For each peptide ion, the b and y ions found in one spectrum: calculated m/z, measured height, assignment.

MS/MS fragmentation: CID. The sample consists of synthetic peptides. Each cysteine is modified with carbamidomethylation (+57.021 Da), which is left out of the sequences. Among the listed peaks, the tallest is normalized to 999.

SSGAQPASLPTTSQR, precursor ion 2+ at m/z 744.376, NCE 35
232.093 (10)(b3) 303.130 (62)(b4) 303.178 (62)(y2) 390.210 (28)(y3) 401.725 (1)(y7²⁺) 431.188 (186)(b5)
445.241 (2)(y8²⁺) 480.759 (9)(y9²⁺) 491.257 (18)(y4) 528.241 (9)(b6) 529.285 (32)(y10²⁺) 592.305 (10)(y5)
593.315 (56)(y11²⁺) 599.278 (42)(b7) 657.344 (30)(y13²⁺) 686.310 (58)(b8) 689.358 (599)(y6) 700.860 (4)(y14²⁺)
799.394 (233)(b9) 802.442 (135)(y7) 889.474 (133)(y8) 896.447 (5)(b10) 960.511 (33)(y9) 997.495 (8)(b11)
1057.564 (999)(y10) 1098.543 (13)(b12) 1185.575 (30)(b13) 1185.622 (30)(y11) 1256.659 (1)(y12) 1313.633 (10)(b14)
1313.681 (10)(y13)

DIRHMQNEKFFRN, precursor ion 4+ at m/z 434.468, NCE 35
133.061 (24)(y1) 145.085 (1)(y2²⁺) 193.113 (8)(b3²⁺) 218.444 (34)(b5³⁺) 218.619 (34)(y3²⁺) 229.118 (117)(b2)
261.643 (131)(b4²⁺) 289.162 (228)(y2) 299.145 (25)(b7³⁺) 327.163 (57)(b5²⁺) 342.159 (86)(b8³⁺) 356.200 (123)(y5²⁺)
361.517 (34)(y8³⁺) 384.857 (20)(b9³⁺) 385.219 (170)(b3) 391.192 (357)(b6²⁺) 420.722 (132)(y6²⁺) 433.880 (6)(b10³⁺)
436.230 (159)(y3) 450.884 (141)(y10³⁺) 477.743 (241)(y7²⁺) 502.918 (999)(y11³⁺) 512.735 (606)(b8²⁺) 522.278 (629)(b4)
540.612 (191)(y12³⁺) 541.773 (177)(y8²⁺) 576.783 (345)(b9²⁺) 583.299 (997)(y4) 607.293 (277)(y9²⁺) 650.317 (26)(b10²⁺)
653.319 (112)(b5) 675.822 (13)(y10²⁺) 711.394 (60)(y5) 781.377 (53)(b6) 801.902 (1)(b12²⁺) 810.415 (1)(y12²⁺)
840.436 (13)(y6) 895.420 (23)(b7) 954.479 (13)(y7) 1024.463 (48)(b8) 1082.538 (2)(y8)

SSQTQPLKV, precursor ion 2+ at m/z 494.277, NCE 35
175.071 (48)(b2) 246.181 (480)(y2) 292.692 (1)(y5²⁺) 303.130 (50)(b3) 343.216 (4)(y6²⁺) 359.265 (39)(y3)
404.178 (191)(b4) 407.245 (307)(y7²⁺) 435.738 (167)(b8²⁺) 450.761 (69)(y8²⁺) 456.318 (999)(y4) 532.236 (711)(b5)
584.377 (96)(y5) 629.289 (23)(b6) 685.424 (289)(y6) 742.373 (578)(b7) 813.483 (117)(y7) 870.468 (172)(b8)
900.515 (3)(y8)

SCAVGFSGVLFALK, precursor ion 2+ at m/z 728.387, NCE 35
248.070 (71)(b2) 260.197 (37)(y2) 319.107 (271)(b3) 331.234 (108)(y3) 417.758 (5)(y8²⁺) 418.175 (221)(b4)
475.197 (51)(b5) 478.302 (210)(y4) 491.292 (2)(y9²⁺) 569.337 (10)(y11²⁺) 591.386 (122)(y5) 622.265 (156)(b6)
684.871 (25)(y13²⁺) 690.455 (50)(y6) 709.297 (127)(b7) 747.476 (274)(y7) 766.319 (18)(b8) 834.508 (414)(y8)
865.387 (77)(b9) 978.471 (143)(b10) 981.577 (212)(y9) 1038.598 (999)(y10) 1125.540 (93)(b11) 1137.667 (239)(y11)
1196.577 (50)(b12) 1208.704 (191)(y12) 1309.661 (84)(b13)

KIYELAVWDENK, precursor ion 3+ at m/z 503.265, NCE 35
147.113 (22)(y1) 242.186 (30)(b2) 253.116 (2)(y4²⁺) 261.156 (179)(y2) 324.192 (15)(b5²⁺) 346.156 (389)(y5²⁺)
359.710 (198)(b6²⁺) 390.198 (69)(y3) 395.690 (446)(y6²⁺) 405.250 (37)(b3) 409.245 (999)(b7²⁺) 431.209 (81)(y7²⁺)
534.292 (47)(b4) 559.798 (39)(b9²⁺) 624.319 (23)(b10²⁺) 633.804 (23)(y10²⁺) 647.376 (157)(b5) 681.340 (54)(b11²⁺)
690.346 (32)(y11²⁺) 691.305 (708)(y5) 718.413 (637)(b6) 790.373 (150)(y6) 817.482 (494)(b7) 861.410 (25)(y7)
1003.561 (5)(b8) 1118.588 (1)(b9) 1247.631 (3)(b10)

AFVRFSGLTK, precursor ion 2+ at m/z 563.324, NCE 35
219.113 (80)(b2) 248.160 (244)(y2) 253.153 (9)(y5²⁺) 311.179 (10)(b5²⁺) 318.181 (12)(b3) 361.245 (33)(y3)
383.206 (21)(b7²⁺) 404.737 (30)(y7²⁺) 418.266 (76)(y4) 454.272 (181)(y8²⁺) 474.282 (117)(b4) 490.272 (145)(b9²⁺)
505.298 (95)(y5) 527.806 (136)(y9²⁺) 621.351 (53)(b5) 652.366 (101)(y6) 708.383 (125)(b6) 765.404 (153)(b7)
808.468 (80)(y7) 878.488 (999)(b8) 907.536 (128)(y8) 979.536 (718)(b9)

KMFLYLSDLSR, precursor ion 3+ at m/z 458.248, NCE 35
130.575 (4)(b2²⁺) 175.119 (86)(y1) 188.121 (12)(y3²⁺) 204.109 (5)(b3²⁺) 245.635 (36)(y4²⁺) 260.143 (15)(b2)
262.151 (207)(y2) 289.151 (320)(y5²⁺) 342.183 (87)(b5²⁺) 345.693 (321)(y6²⁺) 375.235 (305)(y3) 398.725 (435)(b6²⁺)
407.211 (42)(b3) 427.224 (107)(y7²⁺) 442.241 (291)(b7²⁺) 483.766 (23)(y8²⁺) 490.262 (463)(y4) 499.754 (175)(b8²⁺)
520.295 (263)(b4) 556.296 (191)(b9²⁺) 557.301 (72)(y9²⁺) 577.294 (999)(y5) 599.812 (53)(b10²⁺) 622.821 (132)(y10²⁺)
683.359 (788)(b5) 690.378 (127)(y6) 796.443 (274)(b6) 853.441 (5)(y7) 883.475 (26)(b7) 966.525 (1)(y8)
998.502 (25)(b8) 1111.586 (1)(b9)

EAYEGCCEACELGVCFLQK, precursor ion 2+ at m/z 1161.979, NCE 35
364.150 (4)(b3) 388.255 (36)(y3) 493.193 (32)(b4) 535.324 (129)(y4) 547.289 (8)(y9²⁺) 550.214 (16)(b5)
695.354 (768)(y5) 710.245 (26)(b6) 727.344 (9)(y12²⁺) 794.423 (138)(y6) 807.360 (11)(y13²⁺) 851.444 (999)(y7)
870.276 (59)(b7) 915.886 (91)(y15²⁺) 964.528 (388)(y8) 980.407 (220)(y16²⁺) 999.318 (101)(b8) 1061.939 (469)(y17²⁺)
1070.355 (151)(b9) 1093.571 (302)(y9) 1230.386 (108)(b10) 1253.602 (416)(y10) 1324.639 (336)(y11) 1359.429 (111)(b11)
1453.681 (132)(y12) 1472.513 (450)(b12) 1529.534 (70)(b13) 1613.712 (146)(y13) 1628.603 (373)(b14) 1773.743 (54)(y14)
1788.633 (56)(b15) 1830.764 (105)(y15) 1935.702 (35)(b16) 1959.807 (13)(y16)

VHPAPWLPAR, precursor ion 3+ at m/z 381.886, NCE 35
167.597 (1)(b3²⁺) 172.108 (174)(y3²⁺) 175.119 (6)(y1) 228.650 (63)(y4²⁺) 237.135 (12)(b2) 246.156 (39)(y2)
251.642 (7)(b5²⁺) 321.690 (1)(y5²⁺) 343.209 (793)(y3) 344.682 (230)(b6²⁺) 370.216 (28)(y6²⁺) 401.224 (999)(b7²⁺)
405.224 (13)(b4) 449.750 (5)(b8²⁺) 454.261 (21)(y8²⁺) 456.293 (68)(y4) 485.269 (1)(b9²⁺) 502.277 (7)(b5)
522.791 (2)(y9²⁺) 642.372 (5)(y5) 688.357 (137)(b6) 739.425 (3)(y6) 801.441 (75)(b7)

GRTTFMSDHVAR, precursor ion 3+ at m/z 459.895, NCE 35
158.092 (32)(b3²⁺) 173.116 (4)(y3²⁺) 175.119 (210)(y1) 214.130 (46)(b2) 241.645 (872)(y4²⁺) 246.156 (512)(y2)
282.150 (41)(b5²⁺) 299.159 (159)(y5²⁺) 315.178 (32)(b3) 342.675 (261)(y6²⁺) 345.224 (999)(y3) 347.671 (80)(b6²⁺)
391.187 (47)(b7²⁺) 408.195 (178)(y7²⁺) 416.225 (165)(b4) 448.700 (293)(b8²⁺) 481.729 (73)(y8²⁺) 482.283 (675)(y4)
517.230 (699)(b9²⁺) 532.253 (74)(y9²⁺) 563.294 (897)(b5) 566.764 (245)(b10²⁺) 582.777 (142)(y10²⁺) 597.310 (418)(y5)
602.282 (150)(b11²⁺) 684.342 (760)(y6) 694.334 (369)(b6) 781.366 (115)(b7) 815.383 (87)(y7) 896.393 (538)(b8)
962.451 (17)(y8) 1033.452 (24)(b9) 1063.499 (3)(y9)

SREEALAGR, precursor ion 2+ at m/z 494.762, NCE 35
175.119 (269)(y1) 232.140 (103)(y2) 244.140 (189)(b2) 244.153 (189)(y5²⁺) 287.135 (45)(b5²⁺) 303.178 (246)(y3)
373.183 (240)(b3) 373.196 (240)(y7²⁺) 379.196 (63)(b7²⁺) 407.706 (49)(b8²⁺) 416.262 (375)(y4) 451.246 (317)(y8²⁺)
487.299 (899)(y5) 502.226 (318)(b4) 573.263 (241)(b5) 616.341 (607)(y6) 686.347 (489)(b6) 745.384 (999)(y7)
757.384 (482)(b7) 814.405 (564)(b8)